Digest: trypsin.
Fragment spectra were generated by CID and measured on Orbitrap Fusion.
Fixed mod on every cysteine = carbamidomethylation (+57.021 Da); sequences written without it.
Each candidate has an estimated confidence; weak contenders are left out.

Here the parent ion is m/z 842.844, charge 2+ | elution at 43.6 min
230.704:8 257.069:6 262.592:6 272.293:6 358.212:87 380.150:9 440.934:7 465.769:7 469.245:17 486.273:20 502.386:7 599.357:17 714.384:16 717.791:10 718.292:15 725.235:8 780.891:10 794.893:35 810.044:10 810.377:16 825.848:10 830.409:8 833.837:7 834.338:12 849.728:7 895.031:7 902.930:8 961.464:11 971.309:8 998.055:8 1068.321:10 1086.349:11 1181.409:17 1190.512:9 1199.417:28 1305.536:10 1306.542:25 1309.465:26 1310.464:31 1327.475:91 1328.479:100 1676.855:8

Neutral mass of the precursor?
The expression (m/z − 1.00728) × 2 evaluates to 1683.673 Da.

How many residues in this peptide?
Peptide length = 14 residues.

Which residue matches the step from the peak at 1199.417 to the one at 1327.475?
The peaks are 128.058 apart, matching glutamine (Q) with residue mass 128.059.

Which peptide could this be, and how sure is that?
* SYEDDDDMDLQPNK - 0.99

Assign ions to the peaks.
y(3): 358.212
y(4): 486.273
y(5): 599.357
y(6): 714.384
y(10): 1190.512
y(11): 1305.536
y(12)++: 717.791
b(3): 380.150
b(6): 725.235
b(8): 971.309
b(10): 1199.417
b(11): 1327.475
y(4)-NH3: 469.245
b(9)-H2O: 1068.321
b(10)-H2O: 1181.409
b(11)-H2O: 1309.465
b(11)-NH3: 1310.464
prec-H2O++: 833.837
prec-NH3++: 834.338
y(12)++ 13C: 718.292
b(11) 13C: 1328.479

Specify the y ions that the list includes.
y3, y4, y5, y6, y10, y11 and y12.